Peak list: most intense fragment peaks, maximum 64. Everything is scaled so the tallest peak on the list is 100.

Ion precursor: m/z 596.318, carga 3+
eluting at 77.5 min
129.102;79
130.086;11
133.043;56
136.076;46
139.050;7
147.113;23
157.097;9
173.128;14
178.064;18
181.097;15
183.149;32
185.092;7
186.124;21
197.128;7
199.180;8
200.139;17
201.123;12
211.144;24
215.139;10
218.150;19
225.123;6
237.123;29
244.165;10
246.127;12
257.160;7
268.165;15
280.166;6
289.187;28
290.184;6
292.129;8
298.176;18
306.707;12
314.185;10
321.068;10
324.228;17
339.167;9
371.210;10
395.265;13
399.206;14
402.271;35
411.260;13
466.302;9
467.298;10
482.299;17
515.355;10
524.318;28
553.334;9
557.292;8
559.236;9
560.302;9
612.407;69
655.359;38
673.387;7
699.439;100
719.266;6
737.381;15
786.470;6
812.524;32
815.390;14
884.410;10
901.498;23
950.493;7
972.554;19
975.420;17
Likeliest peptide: AGKPLGMC(+57.02)C(+57.02)ISPILAAK
ID confidence: secure, 99%
PTMs: carbamidomethylation on C8 and carbamidomethylation on C9
Monoisotopic mass: 1785.9304 Da
Intensity explained: 72%
Bonds covered: 13 of 16
Residues the ladder does not order: A1-K3, P4-L5
Fragment ions:
  147.113 y1
  218.150 y2
  289.187 y3
  402.271 y4
  515.355 y5
  612.407 y6
  306.707 y6^2
  699.439 y7
  812.524 y8
  972.554 y9
  257.160 b3
  467.298 b5
  524.318 b6
  655.359 b7
  815.390 b8
  975.420 b9
  129.102 y1-H2O
  130.086 y1-NH3
  200.139 y2-H2O
  201.123 y2-NH3
  157.097 int. SP-CO
  183.149 int. PL-CO
  185.092 int. SP
  186.124 int. GK
  211.144 int. PL
  268.165 int. PLG
  280.166 int. ISP-H2O
  298.176 int. ISP
  321.068 int. C(+57.02)C(+57.02)
  324.228 int. PIL
  395.265 int. PILA
  399.206 int. PLGM
  411.260 int. ISPI
  466.302 int. PILAA
  559.236 int. PLGMC(+57.02)
  719.266 int. PLGMC(+57.02)C(+57.02)
  133.043 immonium C(cam)

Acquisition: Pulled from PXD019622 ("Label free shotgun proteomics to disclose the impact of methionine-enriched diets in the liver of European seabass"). Source organism: Dicentrarchus labrax. Recorded for this sample: material: liver; time: 85 days of feeding. Peptides were generated by digestion with trypsin. Instrument for these spectra: Q Exactive.